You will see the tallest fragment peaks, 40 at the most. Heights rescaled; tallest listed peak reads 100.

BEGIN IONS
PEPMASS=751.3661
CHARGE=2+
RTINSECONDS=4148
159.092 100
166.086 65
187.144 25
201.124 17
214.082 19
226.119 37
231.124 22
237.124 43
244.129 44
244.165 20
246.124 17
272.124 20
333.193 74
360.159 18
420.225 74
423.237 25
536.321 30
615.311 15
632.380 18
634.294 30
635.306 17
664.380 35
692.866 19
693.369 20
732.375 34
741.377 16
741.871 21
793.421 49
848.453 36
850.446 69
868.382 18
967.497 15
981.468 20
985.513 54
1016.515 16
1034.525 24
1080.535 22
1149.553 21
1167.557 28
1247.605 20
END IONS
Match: TLAHLQEGPSSGSAF
Probability correct: 99%
Mass error: -2.1 ppm | Neutral mass: 1500.718 Da | Residues the ladder does not order: T1-H4, P9-S10, S11-S13
Identified fragments:
- 166.086: y1
- 187.144: a2
- 237.124: y2
- 272.124: internal PSS
- 423.237: b4
- 536.321: b5
- 664.380: b6
- 793.421: b7
- 850.446: b8
- 1016.515: b10-H2O
- 1034.525: b10
- 1247.605: b13-H2O

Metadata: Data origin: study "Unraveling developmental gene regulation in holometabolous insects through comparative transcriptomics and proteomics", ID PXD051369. The sample analysed here came from Bombyx mori. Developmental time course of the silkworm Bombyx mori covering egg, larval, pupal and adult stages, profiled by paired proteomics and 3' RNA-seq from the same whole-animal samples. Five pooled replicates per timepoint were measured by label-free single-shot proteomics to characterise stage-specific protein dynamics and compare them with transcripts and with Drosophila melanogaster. Digestion: trypsin. The mass spectrometer used was Orbitrap Exploris 480, with HCD as the fragmentation method.